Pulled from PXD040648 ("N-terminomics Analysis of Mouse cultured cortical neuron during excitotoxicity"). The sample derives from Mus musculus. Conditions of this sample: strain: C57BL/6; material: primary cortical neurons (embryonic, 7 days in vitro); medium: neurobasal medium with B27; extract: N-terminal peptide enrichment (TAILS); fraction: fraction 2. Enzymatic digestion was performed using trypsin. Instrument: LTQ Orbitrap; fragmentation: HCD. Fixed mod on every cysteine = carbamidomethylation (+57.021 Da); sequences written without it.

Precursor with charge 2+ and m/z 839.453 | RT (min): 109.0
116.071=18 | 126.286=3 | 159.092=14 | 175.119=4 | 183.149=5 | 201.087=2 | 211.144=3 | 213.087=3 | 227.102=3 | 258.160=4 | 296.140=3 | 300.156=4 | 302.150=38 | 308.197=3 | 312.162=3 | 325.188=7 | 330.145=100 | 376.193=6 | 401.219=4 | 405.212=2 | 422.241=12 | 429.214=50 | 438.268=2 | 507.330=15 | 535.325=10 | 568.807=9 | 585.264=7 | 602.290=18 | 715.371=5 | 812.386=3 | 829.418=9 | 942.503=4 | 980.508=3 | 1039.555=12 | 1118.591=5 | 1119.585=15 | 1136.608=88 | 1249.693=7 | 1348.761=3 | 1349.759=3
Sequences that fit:
1. [+28.0313]-DWVIPPINLPENSR (90%)
Formula: C77H120N20O22
Calculated mass: 1676.8886 Da
Share of listed intensity explained: 92%
Backbone bonds with an ion: 10 of 13
Protein match: Cadherin-2 (Cdh2, P15116)
Observed mass: 1676.891 Da
Stretches of unproven order: D1-W2, P10-E11, N12-S13
Ion assignments:
a1 116.07
imm. W 159.09
y1 175.12
IP-28 internal 183.15
IP internal 211.14
PE internal 227.10
a2 302.15
IPP internal 308.20
PIN internal 325.19
b2 330.15
y3 376.19
a3 401.22
PPIN internal 422.24
b3 429.21
PINL internal 438.27
PPINL internal 535.33
y10(2+) 568.81
y5-17 585.26
y5 602.29
y6 715.37
y7-17 812.39
y7 829.42
y8 942.50
y9 1039.56
y10-18 1118.59
y10-17 1119.59
y10 1136.61
y11 1249.69
y12 1348.76
y12 isotope 1349.76